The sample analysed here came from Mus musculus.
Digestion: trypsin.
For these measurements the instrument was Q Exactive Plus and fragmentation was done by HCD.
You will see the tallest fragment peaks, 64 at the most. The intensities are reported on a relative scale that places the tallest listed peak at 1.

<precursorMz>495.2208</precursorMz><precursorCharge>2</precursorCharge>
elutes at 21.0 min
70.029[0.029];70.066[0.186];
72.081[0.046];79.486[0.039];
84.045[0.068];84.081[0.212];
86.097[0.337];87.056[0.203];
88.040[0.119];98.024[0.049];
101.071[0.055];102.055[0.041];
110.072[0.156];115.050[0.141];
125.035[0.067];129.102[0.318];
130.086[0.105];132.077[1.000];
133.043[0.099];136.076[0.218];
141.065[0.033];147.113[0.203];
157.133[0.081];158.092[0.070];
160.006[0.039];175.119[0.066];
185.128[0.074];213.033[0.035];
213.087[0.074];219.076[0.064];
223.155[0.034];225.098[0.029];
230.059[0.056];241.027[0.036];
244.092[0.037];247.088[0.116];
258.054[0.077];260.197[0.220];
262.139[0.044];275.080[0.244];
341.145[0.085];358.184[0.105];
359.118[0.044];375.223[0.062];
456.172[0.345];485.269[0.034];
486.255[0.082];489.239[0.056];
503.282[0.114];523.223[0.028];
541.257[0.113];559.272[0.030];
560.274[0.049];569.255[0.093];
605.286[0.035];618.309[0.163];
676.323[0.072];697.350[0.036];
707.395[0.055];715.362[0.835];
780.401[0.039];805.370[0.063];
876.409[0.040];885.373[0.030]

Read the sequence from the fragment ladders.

Precursor m/z = 495.2208, charge = 2+, neutral mass = 988.427 Da.

y series, C-terminal residue first, counted from water plus a proton (19.018):
y1 147.113: +128.095 = K
y2 260.197: +113.084 = L/I
y3 375.223: +115.026 = D
y4 503.282: +128.059 = Q
y5 618.309: +115.027 = D
y6 715.362: +97.053 = P
Taking the last y ion from MH+ leaves 274.07 = a mass that would fit C(+57.02) + N

So far the sequence reads (274.07 Da)PDQDLK, with masses in place of the unread parts. Any L could be I.

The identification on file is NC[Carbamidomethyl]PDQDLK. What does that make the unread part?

- NC[Carbamidomethyl]: calculated 274.074, observed 274.07
Peptide mass: 988.428 Da (calculated).

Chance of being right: 99%
Fragment assignments: {"70.066": "immonium P", "84.045": "immonium Q-NH3", "84.081": "immonium K-NH3", "86.097": "immonium L/I", "87.056": "a1", "88.040": "immonium D", "101.071": "immonium Q", "129.102": "y1-H2O", "130.086": "y1-NH3", "133.043": "immonium C(cam)", "147.113": "y1", "213.087": "int PD", "244.092": "int DQ", "247.088": "a2", "258.054": "b2-NH3", "260.197": "y2", "275.080": "b2", "341.145": "int PDQ", "358.184": "y6²⁺", "359.118": "int DQD", "375.223": "y3", "456.172": "int PDQD", "485.269": "y4-H2O", "486.255": "y4-NH3", "503.282": "y4", "569.255": "int PDQDL", "618.309": "y5", "697.350": "y6-H2O", "715.362": "y6"}